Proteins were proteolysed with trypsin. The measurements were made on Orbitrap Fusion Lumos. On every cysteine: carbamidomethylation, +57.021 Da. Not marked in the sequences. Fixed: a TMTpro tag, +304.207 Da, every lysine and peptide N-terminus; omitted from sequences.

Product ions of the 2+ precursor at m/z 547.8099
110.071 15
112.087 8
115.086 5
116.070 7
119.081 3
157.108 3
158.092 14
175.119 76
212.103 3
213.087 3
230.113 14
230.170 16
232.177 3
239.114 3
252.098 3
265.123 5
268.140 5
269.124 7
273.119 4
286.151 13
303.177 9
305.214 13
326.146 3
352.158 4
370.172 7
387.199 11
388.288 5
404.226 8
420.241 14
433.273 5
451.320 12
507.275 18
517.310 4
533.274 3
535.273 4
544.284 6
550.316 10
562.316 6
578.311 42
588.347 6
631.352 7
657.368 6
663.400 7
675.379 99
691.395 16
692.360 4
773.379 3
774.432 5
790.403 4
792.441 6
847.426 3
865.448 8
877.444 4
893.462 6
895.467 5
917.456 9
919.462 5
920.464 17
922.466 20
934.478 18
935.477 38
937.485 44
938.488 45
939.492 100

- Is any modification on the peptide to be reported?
  None.

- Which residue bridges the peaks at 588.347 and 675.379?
  Gap 87.032: serine (S), residue mass 87.032.

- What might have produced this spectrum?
  1. DSAITQR [secure, 99%]

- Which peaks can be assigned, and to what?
  - imm. R-NH3, 112.09
- y1-H2O, 157.11
- y1-NH3, 158.09
- y1, 175.12
- internal-TQ-H2O, 212.10
- internal-TQ, 230.11
- y2-NH3, 286.15
- y2, 303.18
- whole tag, 305.21
- y3-NH3, 387.20
- y3, 404.23
- b1, 420.24
- b2, 507.28
- y4, 517.31
- a3, 550.32
- b3, 578.31
- y5, 588.35
- y6-H2O, 657.37
- a4, 663.40
- y6, 675.38
- b4, 691.40
- b5-H2O, 774.43
- b5, 792.44

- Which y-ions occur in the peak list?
  y1, y2, y3, y4, y5 and y6.

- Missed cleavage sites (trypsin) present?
  Count: 0.